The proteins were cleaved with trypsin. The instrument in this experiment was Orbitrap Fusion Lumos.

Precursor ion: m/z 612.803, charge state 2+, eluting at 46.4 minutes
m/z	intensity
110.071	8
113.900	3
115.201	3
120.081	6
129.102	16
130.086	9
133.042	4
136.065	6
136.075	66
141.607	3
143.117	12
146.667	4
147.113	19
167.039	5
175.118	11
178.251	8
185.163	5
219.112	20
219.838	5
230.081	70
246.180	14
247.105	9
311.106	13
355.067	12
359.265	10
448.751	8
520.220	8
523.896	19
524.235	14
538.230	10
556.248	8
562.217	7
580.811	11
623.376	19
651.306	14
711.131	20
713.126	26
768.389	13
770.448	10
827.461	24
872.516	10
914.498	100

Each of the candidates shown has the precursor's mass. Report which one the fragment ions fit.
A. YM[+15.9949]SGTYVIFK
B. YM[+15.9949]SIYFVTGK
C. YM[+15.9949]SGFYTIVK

YM[+15.9949]SGFYTIVK, choice C. Matched ions (b and y): 5 for A, 4 for B and 8 for C.

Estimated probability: 0.99
Peak annotations: 120.08 F immonium | 129.10 y1-H2O | 130.09 y1-NH3 | 136.08 Y immonium | 147.11 y1 | 246.18 y2 | 247.11 b2-CH4SO | 311.11 b2 | 359.27 y3 | 448.75 y8-H2O++ | 538.23 b5-CH4SO | 623.38 y5 | 770.45 y6 | 827.46 y7 | 914.50 y8